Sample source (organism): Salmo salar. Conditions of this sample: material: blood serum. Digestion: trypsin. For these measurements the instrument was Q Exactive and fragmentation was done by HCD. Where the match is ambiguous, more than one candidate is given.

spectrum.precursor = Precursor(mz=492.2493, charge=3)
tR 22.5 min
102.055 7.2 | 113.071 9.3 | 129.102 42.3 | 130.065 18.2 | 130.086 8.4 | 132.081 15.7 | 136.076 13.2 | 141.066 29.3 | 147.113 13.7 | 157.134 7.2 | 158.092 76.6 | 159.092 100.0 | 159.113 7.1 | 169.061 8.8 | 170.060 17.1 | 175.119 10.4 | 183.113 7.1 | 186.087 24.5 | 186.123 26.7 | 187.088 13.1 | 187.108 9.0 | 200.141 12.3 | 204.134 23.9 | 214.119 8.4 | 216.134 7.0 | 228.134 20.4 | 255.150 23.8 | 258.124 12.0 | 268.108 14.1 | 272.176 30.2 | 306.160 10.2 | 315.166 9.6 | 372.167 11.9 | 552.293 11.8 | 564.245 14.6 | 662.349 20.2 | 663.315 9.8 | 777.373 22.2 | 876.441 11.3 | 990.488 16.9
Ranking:
  NAWLNVDNSKEGK | near certain, 99%
Modifications: none
Calculated mass: 1473.7212 Da
Matched intensity: 67%
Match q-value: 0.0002
Stretches of unproven order: N1-A2, N8-E11
Assignments: imm W = 159.092, a2 = 158.092, y1-18 = 129.102, y2-18 = 186.123, b2 = 186.087, y2 = 204.134, y7 = 777.373, int. LN = 228.134, y6 = 662.349, y9 = 990.488, y1 = 147.113, int. LN-28 = 200.141, int. AW = 258.124, b3 = 372.167, y10(2+) = 552.293, y8 = 876.441, y3-18 = 315.166, y2-17 = 187.108, b2-17 = 169.061, y1-17 = 130.086, int. NV = 214.119, imm E = 102.055, int. SK = 216.134